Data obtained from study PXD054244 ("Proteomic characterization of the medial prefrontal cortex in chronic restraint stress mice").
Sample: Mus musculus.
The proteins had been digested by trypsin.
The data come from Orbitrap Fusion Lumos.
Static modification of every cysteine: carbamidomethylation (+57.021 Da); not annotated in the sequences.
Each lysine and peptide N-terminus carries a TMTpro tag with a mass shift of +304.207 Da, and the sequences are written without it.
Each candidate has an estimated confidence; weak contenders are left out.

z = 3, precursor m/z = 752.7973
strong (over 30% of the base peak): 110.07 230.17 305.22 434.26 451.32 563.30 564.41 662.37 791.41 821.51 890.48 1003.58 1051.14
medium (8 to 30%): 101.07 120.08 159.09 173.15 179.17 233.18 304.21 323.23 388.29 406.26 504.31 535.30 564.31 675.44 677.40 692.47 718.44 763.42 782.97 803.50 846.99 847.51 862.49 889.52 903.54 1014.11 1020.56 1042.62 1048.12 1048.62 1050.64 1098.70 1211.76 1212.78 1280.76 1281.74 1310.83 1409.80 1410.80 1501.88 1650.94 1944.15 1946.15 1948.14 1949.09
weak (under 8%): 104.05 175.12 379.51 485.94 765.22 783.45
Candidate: EEVEVLKEQIK (confidence 99%)
PTMs: only the fixed ones
Theoretical neutral mass: 2255.3558 Da
Bonds covered: 10 of 10
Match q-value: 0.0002
Measured neutral mass: 2255.370 Da
Residues whose order the peaks leave open: none
Fragment annotation:
immonium Q 101.07
tag ion 305.22
a1 406.26
b1 434.26
y1 451.32
a2 535.30
b2 563.30
y2 564.41
b3 662.37
y3-17 675.44
y3 692.47
b7^2 718.44
a4 763.42
b8^2 782.97
b4 791.41
y4-18 803.50
y4 821.51
b9^2 846.99
a5 862.49
b5 890.48
b10^2 903.54
b6 1003.58